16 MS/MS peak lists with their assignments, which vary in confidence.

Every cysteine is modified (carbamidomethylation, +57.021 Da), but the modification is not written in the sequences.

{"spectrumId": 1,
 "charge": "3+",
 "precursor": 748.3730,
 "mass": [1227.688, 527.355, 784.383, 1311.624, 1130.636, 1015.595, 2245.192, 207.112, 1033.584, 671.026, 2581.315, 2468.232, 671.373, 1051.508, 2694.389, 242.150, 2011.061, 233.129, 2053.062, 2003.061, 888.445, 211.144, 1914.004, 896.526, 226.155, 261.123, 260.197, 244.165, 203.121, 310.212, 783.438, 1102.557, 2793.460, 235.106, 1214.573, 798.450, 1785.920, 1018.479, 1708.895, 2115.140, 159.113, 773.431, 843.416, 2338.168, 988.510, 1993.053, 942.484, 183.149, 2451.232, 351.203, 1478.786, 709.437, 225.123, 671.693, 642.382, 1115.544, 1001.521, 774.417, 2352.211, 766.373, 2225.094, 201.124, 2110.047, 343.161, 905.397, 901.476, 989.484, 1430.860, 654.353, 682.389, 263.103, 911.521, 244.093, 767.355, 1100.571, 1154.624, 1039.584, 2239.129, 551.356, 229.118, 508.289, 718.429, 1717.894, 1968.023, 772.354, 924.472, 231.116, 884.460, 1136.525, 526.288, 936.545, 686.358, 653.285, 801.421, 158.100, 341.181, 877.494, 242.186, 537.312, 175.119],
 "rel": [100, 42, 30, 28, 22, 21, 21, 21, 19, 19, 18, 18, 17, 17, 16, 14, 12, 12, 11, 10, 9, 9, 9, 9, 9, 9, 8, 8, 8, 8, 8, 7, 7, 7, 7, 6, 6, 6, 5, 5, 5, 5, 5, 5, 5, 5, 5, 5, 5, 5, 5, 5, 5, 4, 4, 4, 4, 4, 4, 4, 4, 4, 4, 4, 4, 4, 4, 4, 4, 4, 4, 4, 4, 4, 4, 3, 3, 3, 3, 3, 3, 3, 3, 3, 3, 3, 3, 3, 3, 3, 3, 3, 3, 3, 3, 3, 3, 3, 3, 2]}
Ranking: {"IQPLVSEMDQNSQMDPGIIK": "90%"}
Mods: none; Molecular formula: C95H159N25O33S2; Calculated mass: 2242.0974 Da; Error: -0.1 ppm; Matched intensity: 12%
Ions assigned: [(225.123, "b2-17"), (242.150, "b2"), (242.186, "y2-18"), (260.197, "y2"), (527.355, "y5"), (551.356, "b5"), (642.382, "y6"), (884.460, "y8-17"), (901.476, "y8"), (988.510, "y9"), (1102.557, "y10")]

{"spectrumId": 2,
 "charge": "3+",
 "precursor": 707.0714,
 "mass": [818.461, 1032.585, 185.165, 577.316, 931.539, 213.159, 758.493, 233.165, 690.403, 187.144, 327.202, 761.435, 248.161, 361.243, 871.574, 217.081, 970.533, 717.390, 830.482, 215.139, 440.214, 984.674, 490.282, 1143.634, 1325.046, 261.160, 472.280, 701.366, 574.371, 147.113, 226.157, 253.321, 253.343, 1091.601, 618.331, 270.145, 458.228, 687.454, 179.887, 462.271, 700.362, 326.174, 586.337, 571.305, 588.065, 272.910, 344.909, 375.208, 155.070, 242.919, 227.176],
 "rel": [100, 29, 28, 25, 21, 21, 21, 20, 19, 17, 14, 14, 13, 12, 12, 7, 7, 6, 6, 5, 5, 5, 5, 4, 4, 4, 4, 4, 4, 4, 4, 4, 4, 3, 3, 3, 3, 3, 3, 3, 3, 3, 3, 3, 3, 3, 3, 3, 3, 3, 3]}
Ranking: {"LVNYGGLLASVTLGAISEITK": "99%"}
Mods: none; Molecular formula: C96H163N23O30; Calculated mass: 2118.1936 Da; Error: -0.6 ppm; Matched intensity: 72%
Ions assigned: [(147.113, "y1"), (185.165, "a2"), (187.144, "int(TL-28)"), (213.159, "b2"), (215.139, "int(TL)"), (217.081, "int(SE)"), (227.176, "int(LL)"), (248.161, "y2"), (327.202, "b3"), (361.243, "y3"), (472.280, "y4-18"), (490.282, "y4"), (577.316, "y5"), (690.403, "y6"), (700.362, "b7-17"), (717.390, "b7"), (761.435, "y7"), (818.461, "y8"), (830.482, "b8"), (931.539, "y9"), (970.533, "b10-18"), (1032.585, "y10")]

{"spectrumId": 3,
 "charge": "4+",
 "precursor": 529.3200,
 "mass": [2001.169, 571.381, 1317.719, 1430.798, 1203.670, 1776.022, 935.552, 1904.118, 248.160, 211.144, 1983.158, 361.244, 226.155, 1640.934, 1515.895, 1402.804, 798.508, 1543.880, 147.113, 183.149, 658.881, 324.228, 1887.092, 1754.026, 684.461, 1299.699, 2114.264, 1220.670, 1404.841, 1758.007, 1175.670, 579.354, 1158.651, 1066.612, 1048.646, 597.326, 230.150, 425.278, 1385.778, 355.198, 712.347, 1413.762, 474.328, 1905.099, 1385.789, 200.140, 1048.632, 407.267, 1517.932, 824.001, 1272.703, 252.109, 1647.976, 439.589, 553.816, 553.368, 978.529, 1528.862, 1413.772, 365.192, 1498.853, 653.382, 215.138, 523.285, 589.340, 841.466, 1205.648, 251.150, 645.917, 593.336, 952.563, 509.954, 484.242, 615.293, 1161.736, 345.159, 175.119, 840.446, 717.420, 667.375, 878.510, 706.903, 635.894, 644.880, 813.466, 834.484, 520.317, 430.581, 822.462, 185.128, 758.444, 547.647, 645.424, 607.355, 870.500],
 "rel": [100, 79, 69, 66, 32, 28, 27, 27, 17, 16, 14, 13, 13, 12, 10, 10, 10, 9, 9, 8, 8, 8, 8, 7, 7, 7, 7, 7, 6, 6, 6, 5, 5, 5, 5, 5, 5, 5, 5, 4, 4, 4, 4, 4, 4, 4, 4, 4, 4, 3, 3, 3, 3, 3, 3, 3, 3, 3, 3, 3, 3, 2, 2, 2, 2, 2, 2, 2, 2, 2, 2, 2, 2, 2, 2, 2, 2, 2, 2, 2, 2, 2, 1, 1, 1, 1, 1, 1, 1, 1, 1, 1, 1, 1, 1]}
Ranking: {"IPKEELDKILHNIPLLTK": "99%"}
Mods: none; Molecular formula: C98H168N24O27; Calculated mass: 2113.2511 Da; Error: -0.1 ppm; Matched intensity: 69%
Ions assigned: [(147.113, "y1"), (183.149, "a2"), (211.144, "b2"), (215.138, "int(LT)"), (226.155, "int(PK)"), (230.150, "y2-18"), (248.160, "y2"), (251.150, "int(LH)"), (252.109, "int(HN)"), (324.228, "int(IPL)"), (355.198, "int(PKE)"), (361.244, "y3"), (365.192, "int(LHN)"), (425.278, "int(PLLT)"), (439.589, "b11^3"), (474.328, "y4"), (484.242, "int(PKEE)"), (547.647, "b14^3"), (553.368, "y5-18"), (571.381, "y5"), (597.326, "b5"), (645.424, "y11^2"), (658.881, "b11^2"), (684.461, "y6"), (706.903, "b12-18^2"), (712.347, "int(PKEELD)"), (798.508, "y7"), (824.001, "y14^2"), (952.563, "y16^2"), (1048.646, "y9"), (1066.612, "b9"), (1161.736, "y10"), (1402.804, "a12"), (1413.772, "b12-17"), (1430.798, "b12"), (1515.895, "a13"), (1517.932, "y13"), (1543.880, "b13"), (1640.934, "b14"), (1754.026, "b15"), (1758.007, "y15-18"), (1776.022, "y15"), (1887.092, "y16-17"), (1904.118, "y16"), (1983.158, "y17-18"), (2001.169, "y17"), (2114.264, "prec")]

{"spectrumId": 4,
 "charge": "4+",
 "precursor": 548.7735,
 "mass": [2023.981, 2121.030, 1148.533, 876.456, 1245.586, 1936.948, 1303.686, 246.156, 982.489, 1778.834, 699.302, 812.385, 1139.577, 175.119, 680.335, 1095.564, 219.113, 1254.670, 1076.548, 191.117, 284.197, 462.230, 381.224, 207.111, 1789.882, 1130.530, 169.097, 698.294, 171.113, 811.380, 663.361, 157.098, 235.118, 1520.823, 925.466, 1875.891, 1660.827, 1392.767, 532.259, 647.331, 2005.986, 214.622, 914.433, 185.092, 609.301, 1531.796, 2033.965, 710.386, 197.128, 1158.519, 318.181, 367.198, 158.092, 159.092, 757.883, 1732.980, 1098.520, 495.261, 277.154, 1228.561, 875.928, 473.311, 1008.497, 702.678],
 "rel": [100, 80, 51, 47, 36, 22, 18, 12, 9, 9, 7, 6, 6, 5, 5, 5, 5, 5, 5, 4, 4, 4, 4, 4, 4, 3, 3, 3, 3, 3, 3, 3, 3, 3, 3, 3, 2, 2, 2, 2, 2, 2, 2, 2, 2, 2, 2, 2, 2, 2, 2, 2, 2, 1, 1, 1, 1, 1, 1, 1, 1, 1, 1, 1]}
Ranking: {"APSFEEIDRRDPVAFSEAR": "99%"}
Mods: none; Molecular formula: C95H146N28O32; Calculated mass: 2191.0658 Da; Error: -0.4 ppm; Matched intensity: 62%
Ions assigned: [(157.098, "int(PS-28)"), (158.092, "y1-17"), (169.097, "b2"), (171.113, "int(VA)"), (175.119, "y1"), (185.092, "int(PS)"), (191.117, "int(AF-28)"), (197.128, "int(PV)"), (219.113, "int(AF)"), (246.156, "y2"), (318.181, "int(VAF)"), (462.230, "y4"), (609.301, "y5"), (680.335, "y6"), (757.883, "y13-17^2"), (876.456, "y8"), (1303.686, "y11"), (1531.796, "y13"), (1660.827, "y14"), (1789.882, "y15"), (1936.948, "y16"), (2005.986, "y17-18"), (2023.981, "y17"), (2121.030, "y18")]

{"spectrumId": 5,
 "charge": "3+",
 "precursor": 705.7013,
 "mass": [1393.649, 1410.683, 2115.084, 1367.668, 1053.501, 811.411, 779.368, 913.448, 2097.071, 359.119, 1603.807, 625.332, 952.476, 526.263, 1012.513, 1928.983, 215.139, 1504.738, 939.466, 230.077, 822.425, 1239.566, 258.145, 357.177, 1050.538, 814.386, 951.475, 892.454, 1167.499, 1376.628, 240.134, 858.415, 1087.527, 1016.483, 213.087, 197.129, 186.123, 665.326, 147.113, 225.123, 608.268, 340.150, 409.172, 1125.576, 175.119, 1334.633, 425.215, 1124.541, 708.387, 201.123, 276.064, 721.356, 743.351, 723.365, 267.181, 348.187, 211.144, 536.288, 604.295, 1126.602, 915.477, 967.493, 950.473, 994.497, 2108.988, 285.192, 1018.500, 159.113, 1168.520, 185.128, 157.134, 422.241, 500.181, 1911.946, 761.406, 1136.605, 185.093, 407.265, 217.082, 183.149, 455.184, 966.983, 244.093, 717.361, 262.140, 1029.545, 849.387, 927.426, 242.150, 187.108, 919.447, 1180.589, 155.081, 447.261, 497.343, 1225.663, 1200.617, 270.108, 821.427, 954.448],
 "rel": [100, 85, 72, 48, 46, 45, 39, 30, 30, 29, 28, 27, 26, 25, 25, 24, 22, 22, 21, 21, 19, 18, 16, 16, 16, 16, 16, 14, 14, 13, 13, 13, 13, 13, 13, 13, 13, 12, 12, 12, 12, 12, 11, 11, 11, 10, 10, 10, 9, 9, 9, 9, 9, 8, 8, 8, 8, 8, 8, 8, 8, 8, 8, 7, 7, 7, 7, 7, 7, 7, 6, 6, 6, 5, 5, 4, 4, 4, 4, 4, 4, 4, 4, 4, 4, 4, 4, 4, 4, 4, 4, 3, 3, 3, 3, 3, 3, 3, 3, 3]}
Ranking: {"KGEKDPLFLAGTHIMEGSGK": "90%"}
Mods: none; Molecular formula: C93H151N25O29S; Calculated mass: 2114.0830 Da; Error: -0.5 ppm; Matched intensity: 18%
Ions assigned: [(147.113, "y1"), (186.123, "b2"), (187.108, "y2-17"), (348.187, "y4"), (608.268, "y6"), (665.326, "y13-18^2"), (721.356, "y7"), (811.411, "b15-17^2"), (858.415, "y8"), (892.454, "y17-17^2"), (915.477, "b8"), (1016.483, "y10"), (1087.527, "y11"), (1200.617, "y12"), (1911.946, "b18"), (2115.084, "prec")]

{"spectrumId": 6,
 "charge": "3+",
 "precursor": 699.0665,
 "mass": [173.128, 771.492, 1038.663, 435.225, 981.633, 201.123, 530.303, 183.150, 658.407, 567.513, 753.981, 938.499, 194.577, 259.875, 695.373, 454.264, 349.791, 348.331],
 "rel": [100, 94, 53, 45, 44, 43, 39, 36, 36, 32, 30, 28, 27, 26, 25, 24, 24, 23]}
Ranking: {"SLYAIFSQFGPILDIVALK": "90%"}
Mods: none; Molecular formula: C102H159N21O26; Calculated mass: 2094.1765 Da; Error: +0.6 ppm; Matched intensity: 65%
Ions assigned: [(173.128, "a2"), (201.123, "b2"), (435.225, "b4"), (530.303, "b5-18"), (658.407, "y6"), (695.373, "b6"), (771.492, "y7"), (981.633, "y9"), (1038.663, "y10")]

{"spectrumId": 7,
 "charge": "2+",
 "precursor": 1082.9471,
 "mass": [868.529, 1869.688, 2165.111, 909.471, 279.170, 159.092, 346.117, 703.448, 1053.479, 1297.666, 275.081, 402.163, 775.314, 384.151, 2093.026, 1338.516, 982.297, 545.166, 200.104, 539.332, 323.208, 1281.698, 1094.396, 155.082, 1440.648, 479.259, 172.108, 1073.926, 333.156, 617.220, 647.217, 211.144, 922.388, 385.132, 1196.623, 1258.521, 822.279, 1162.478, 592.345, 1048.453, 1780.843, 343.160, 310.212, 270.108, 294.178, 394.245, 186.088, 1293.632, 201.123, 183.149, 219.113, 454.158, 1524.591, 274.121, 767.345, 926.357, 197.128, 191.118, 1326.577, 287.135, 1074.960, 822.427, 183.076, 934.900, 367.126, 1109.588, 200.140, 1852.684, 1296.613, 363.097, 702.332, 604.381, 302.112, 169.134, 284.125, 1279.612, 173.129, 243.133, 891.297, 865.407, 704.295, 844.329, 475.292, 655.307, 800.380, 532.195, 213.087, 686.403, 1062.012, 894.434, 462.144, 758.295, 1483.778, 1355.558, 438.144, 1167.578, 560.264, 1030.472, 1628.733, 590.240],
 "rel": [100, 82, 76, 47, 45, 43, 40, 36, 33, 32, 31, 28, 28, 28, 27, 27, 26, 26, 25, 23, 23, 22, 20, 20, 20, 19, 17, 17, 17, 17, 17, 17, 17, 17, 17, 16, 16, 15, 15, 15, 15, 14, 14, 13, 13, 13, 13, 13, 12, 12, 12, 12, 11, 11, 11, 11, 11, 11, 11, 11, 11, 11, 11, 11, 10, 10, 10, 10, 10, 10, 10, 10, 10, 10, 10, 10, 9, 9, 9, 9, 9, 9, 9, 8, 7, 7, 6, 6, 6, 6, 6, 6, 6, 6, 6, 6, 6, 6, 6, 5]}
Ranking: {"QASDCYNCLKDWCNAFL": "99%"}
Mods: only the fixed ones; Molecular formula: C92H133N25O30S3; Calculated mass: 2163.8812 Da; Error: -0.7 ppm; Matched intensity: 36%
Ions assigned: [(159.092, "imm(W)"), (172.108, "a2"), (183.076, "b2-17"), (200.104, "b2"), (270.108, "b3-17"), (279.170, "y2"), (287.135, "b3"), (333.156, "int(NAF)"), (346.117, "int(CNA)"), (363.097, "int(SDC)"), (384.151, "b4-18"), (385.132, "b4-17"), (402.163, "b4"), (438.144, "int(CYN)"), (462.144, "int(DWC)"), (532.195, "int(WCNA)"), (545.166, "b5-17"), (590.240, "int(KDWC)"), (822.279, "b7-17"), (982.297, "b8-17"), (1053.479, "y8"), (1073.926, "prec-18^2"), (1094.396, "b9-18"), (1326.577, "y10"), (1338.516, "b11-17"), (1355.558, "b11"), (1440.648, "y11"), (1524.591, "b12-17"), (1869.688, "b15-17")]

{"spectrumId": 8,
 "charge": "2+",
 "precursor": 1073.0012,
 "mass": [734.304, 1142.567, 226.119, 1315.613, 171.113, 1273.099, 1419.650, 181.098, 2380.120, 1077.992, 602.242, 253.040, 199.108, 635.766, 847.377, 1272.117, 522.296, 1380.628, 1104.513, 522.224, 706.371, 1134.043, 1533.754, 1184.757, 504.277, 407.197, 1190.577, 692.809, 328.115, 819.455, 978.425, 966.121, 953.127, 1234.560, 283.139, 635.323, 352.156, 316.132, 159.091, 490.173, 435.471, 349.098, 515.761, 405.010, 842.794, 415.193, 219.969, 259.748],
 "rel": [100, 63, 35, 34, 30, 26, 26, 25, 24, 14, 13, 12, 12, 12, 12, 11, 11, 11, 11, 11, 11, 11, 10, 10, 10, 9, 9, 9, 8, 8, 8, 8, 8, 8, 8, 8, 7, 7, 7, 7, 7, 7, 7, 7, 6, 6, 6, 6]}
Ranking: none found

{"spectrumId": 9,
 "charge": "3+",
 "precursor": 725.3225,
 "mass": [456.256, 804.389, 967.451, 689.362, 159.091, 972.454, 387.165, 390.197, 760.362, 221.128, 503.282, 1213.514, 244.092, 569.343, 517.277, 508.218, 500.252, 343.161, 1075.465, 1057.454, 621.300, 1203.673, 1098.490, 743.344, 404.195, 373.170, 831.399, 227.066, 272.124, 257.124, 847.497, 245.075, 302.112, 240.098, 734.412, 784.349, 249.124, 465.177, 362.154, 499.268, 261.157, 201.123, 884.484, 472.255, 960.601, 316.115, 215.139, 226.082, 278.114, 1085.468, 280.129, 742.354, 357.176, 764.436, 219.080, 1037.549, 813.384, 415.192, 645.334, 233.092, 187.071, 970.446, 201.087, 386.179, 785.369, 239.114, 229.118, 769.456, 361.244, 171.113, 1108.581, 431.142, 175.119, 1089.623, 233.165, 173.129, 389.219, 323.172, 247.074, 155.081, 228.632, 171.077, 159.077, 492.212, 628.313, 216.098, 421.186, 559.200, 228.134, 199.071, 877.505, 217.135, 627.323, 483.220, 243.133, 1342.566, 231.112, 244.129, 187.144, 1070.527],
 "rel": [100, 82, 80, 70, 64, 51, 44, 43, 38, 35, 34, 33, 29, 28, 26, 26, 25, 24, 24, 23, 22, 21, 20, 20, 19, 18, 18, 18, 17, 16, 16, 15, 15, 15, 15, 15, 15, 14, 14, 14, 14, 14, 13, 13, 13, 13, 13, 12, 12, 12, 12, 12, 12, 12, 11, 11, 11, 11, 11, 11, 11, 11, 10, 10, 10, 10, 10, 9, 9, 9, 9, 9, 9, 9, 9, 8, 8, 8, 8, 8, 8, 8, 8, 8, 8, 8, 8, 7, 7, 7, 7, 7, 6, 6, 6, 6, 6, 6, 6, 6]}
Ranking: {"VAEDSVDEMLDWYISCNK": "80%", "anything else": "20%"}
Ions assigned: [(159.091, "imm(W)"), (171.113, "b2"), (244.129, "y2-17"), (261.157, "y2"), (421.186, "y3"), (508.218, "y4"), (621.300, "y5"), (970.446, "y7"), (1085.468, "y8")]

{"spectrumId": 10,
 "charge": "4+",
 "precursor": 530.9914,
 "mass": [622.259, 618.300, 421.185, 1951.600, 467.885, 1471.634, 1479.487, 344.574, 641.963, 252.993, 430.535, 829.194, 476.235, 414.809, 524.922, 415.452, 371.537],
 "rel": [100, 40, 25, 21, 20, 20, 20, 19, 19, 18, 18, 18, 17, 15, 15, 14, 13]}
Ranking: unidentified

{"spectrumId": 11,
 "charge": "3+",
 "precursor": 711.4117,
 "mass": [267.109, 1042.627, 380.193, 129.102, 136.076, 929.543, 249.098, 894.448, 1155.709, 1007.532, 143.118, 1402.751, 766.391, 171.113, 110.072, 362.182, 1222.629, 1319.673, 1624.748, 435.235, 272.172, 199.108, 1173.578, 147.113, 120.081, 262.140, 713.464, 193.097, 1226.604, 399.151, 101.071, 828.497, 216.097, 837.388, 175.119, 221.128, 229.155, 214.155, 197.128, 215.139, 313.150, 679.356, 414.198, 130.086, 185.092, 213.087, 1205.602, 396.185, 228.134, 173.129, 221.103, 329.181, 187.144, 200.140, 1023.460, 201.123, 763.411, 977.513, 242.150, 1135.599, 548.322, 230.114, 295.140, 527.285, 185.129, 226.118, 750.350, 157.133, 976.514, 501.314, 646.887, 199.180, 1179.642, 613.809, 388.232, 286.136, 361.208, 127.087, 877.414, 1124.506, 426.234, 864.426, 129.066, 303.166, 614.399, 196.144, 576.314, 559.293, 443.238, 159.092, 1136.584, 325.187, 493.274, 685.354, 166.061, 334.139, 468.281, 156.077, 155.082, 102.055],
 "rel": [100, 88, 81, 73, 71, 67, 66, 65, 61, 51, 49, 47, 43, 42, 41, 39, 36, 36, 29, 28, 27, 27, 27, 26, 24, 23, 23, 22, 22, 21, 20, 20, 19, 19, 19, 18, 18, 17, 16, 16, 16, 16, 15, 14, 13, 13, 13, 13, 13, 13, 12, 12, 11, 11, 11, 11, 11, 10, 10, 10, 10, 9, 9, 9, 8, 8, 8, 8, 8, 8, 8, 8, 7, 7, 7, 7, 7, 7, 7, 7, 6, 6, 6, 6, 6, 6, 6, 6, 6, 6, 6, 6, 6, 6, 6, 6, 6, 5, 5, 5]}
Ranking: unknown

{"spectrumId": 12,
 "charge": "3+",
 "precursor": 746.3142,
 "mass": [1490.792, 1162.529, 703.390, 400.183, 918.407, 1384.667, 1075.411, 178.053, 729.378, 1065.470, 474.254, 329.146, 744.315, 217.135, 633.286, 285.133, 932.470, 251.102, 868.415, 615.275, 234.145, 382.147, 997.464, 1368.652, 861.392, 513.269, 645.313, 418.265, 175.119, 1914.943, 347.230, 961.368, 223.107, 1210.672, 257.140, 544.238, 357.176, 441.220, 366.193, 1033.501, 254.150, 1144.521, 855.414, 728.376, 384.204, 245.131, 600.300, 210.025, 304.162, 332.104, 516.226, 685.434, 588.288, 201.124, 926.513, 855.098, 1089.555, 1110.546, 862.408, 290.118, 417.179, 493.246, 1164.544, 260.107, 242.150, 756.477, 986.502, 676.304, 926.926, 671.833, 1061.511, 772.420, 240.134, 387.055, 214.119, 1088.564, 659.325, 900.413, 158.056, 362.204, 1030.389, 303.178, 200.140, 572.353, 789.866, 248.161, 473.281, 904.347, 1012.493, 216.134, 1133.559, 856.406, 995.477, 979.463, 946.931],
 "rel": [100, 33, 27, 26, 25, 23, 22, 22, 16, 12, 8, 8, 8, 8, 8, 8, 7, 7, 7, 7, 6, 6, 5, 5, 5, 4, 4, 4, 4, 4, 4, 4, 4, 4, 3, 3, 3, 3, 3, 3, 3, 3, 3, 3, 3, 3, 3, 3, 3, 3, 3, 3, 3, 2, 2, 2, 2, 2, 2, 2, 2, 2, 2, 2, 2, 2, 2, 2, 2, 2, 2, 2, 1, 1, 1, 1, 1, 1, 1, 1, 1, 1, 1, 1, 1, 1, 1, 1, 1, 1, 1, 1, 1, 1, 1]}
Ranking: unknown

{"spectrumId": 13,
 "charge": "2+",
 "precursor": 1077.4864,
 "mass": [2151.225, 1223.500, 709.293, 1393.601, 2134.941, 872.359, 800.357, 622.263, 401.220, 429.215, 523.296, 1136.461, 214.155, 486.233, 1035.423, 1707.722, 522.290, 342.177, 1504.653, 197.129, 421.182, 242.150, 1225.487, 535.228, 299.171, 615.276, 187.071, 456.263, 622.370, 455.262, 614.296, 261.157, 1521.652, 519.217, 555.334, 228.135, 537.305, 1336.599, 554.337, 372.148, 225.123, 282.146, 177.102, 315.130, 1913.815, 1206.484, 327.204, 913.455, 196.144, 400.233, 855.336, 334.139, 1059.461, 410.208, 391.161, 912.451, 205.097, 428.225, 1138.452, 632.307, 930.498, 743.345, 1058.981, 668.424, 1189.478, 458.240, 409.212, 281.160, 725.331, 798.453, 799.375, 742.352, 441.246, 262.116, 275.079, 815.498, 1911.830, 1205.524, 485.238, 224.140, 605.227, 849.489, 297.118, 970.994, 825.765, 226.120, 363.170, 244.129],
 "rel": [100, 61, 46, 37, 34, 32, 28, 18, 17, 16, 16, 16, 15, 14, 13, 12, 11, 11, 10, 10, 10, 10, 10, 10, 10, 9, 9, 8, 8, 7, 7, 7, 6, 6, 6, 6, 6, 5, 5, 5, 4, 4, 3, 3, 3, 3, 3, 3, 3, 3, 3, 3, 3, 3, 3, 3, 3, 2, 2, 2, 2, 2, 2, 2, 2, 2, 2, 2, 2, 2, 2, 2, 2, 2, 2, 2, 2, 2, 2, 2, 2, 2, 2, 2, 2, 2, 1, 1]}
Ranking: unknown

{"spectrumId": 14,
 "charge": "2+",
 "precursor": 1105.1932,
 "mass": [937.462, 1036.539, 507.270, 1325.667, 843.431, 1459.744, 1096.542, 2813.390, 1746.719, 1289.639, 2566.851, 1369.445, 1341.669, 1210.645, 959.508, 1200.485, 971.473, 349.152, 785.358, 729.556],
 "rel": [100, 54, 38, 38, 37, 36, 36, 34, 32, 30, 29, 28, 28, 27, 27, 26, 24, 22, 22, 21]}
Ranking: none found

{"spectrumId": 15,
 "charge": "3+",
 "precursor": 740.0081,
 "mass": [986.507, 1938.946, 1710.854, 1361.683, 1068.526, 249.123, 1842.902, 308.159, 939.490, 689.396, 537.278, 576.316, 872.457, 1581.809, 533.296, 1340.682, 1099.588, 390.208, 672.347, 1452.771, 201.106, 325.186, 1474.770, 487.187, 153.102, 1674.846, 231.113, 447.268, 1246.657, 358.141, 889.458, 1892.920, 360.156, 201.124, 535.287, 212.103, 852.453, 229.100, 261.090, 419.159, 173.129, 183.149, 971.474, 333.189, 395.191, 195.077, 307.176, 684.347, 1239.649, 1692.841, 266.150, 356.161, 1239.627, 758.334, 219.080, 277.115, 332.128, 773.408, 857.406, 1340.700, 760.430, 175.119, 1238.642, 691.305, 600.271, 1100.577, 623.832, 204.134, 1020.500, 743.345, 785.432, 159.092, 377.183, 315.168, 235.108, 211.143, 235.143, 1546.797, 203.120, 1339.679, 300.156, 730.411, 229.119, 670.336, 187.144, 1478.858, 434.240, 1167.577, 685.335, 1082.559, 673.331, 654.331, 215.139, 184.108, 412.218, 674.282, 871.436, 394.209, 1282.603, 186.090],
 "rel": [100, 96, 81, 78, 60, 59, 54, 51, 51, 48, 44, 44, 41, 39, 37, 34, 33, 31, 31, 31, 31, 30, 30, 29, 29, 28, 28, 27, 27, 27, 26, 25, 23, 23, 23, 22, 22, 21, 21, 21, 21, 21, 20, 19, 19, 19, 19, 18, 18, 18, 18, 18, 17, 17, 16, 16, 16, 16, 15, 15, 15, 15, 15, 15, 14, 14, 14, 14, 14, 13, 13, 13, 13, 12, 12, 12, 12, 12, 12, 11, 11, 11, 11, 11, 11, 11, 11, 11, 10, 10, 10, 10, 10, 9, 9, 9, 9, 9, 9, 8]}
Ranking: no confident match

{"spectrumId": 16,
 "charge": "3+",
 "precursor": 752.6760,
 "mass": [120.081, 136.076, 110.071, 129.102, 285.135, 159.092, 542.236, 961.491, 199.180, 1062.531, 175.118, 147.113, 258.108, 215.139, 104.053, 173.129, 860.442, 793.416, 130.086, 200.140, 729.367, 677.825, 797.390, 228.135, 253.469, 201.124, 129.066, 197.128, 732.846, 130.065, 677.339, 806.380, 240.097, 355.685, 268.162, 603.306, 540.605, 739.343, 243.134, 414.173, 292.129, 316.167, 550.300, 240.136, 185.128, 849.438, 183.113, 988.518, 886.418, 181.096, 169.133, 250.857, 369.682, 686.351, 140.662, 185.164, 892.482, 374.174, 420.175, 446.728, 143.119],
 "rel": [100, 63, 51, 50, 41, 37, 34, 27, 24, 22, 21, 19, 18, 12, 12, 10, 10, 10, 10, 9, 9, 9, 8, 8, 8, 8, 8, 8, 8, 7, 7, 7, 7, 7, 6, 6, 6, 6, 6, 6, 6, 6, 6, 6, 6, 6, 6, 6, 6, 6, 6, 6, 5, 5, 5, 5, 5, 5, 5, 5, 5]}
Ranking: no peptide assigned

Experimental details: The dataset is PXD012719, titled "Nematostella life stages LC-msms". Source species: Nematostella vectensis. Enzyme: trypsin. Instrument: Q Exactive. Processing: isotope clusters collapsed and converted to charge 1; other peaks left as measured.